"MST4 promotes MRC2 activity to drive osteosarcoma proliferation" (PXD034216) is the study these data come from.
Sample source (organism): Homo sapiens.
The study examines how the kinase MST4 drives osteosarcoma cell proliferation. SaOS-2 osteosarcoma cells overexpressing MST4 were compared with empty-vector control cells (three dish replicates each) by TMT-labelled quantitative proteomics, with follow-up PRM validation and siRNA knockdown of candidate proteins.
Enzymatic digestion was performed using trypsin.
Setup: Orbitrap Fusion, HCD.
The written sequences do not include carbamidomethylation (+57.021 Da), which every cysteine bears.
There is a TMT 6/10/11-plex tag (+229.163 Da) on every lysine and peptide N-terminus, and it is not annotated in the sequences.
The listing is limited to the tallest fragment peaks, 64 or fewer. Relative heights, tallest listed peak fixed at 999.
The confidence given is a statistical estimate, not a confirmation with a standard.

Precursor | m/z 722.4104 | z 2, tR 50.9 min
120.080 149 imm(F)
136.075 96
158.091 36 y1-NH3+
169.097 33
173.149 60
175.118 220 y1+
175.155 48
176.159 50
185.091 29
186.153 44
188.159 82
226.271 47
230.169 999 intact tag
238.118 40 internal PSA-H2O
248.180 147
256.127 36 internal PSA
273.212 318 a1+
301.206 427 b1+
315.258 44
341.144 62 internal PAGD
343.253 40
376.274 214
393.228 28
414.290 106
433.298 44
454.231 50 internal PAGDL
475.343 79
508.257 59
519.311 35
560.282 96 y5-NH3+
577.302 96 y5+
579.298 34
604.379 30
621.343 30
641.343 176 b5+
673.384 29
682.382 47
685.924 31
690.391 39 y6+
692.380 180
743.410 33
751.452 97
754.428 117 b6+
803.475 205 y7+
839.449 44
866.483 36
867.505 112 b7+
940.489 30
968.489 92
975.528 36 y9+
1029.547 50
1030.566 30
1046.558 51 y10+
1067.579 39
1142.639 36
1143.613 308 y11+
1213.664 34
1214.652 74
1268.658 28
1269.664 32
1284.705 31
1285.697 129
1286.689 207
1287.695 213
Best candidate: APAGDLLPSAFR (prob. 99%)
Modifications: only the fixed ones
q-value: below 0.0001
Residues the ladder does not order: G4-D5, P8-F11